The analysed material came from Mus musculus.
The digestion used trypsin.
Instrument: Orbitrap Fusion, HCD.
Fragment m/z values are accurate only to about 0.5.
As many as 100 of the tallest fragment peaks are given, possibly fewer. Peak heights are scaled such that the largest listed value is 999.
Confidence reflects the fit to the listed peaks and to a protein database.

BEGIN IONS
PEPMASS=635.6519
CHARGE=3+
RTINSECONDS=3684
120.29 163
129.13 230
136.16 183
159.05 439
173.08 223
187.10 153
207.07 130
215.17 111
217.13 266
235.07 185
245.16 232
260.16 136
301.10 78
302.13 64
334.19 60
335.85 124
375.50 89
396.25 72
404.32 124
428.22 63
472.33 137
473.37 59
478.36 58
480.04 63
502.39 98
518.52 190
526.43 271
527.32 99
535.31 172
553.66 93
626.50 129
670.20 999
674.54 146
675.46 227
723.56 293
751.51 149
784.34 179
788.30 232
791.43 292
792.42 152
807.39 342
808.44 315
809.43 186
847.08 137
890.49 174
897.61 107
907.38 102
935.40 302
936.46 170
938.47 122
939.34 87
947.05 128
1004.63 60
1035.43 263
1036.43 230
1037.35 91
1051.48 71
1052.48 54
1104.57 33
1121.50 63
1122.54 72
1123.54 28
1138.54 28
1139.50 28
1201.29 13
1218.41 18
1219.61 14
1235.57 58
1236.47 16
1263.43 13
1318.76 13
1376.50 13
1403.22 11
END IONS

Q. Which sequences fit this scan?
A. {"KTDNSEIFWNPTPDIK": "very strong"}

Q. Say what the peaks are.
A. 670.20 [y6]; 159.05 [immonium W]; 935.40 [b8]; 788.30 [b7]; 129.13 [y1-H2O]; 173.08 [b3++]; 784.34 [y7]; 936.46 [b8 isotope]; 472.33 [y4]; 260.16 [y2]; 335.85 [y6++]; 1121.50 [b9]; 473.37 [y4 isotope]; 1235.57 [b10]; 1236.47 [b10 isotope]